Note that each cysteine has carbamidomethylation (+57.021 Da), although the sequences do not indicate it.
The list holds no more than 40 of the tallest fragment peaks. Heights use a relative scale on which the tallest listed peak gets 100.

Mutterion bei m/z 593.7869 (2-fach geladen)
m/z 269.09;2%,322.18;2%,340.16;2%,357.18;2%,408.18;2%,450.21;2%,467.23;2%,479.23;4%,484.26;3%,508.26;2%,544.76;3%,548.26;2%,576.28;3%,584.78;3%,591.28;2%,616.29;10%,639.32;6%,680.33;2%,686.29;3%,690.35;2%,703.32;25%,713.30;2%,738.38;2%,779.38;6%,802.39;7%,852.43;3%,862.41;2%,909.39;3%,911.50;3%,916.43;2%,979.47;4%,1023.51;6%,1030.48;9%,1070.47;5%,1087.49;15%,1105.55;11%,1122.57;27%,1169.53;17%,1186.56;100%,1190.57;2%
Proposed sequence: VGNNVSHAM(+15.99)NK [0.99]
Mods: oxidation on M9
Molecular formula: C47H79N17O17S
Observed mass: 1185.559 Da
Residues whose order the peaks leave open: M9-K11
Peaks accounted for: [(1186.56, "p+"), (703.32, "y6+"), (1087.49, "y10+"), (616.29, "y5+"), (1030.48, "y9+"), (802.39, "y7+"), (639.32, "y6-CH4SO+"), (779.38, "b8+"), (1070.47, "y10-NH3+"), (479.23, "y4+"), (909.39, "b9-NH3+"), (484.26, "b5+"), (584.78, "p-H2O++"), (852.43, "y8-CH4SO+"), (686.29, "y6-NH3+"), (916.43, "y8+"), (862.41, "b9-CH4SO+"), (450.21, "y8-NH3++"), (467.23, "b5-NH3+")]

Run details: Organism of origin: Flavobacterium johnsoniae. The peptides come from proteins digested with trypsin. The mass spectrometer used for acquisition was timsTOF Pro.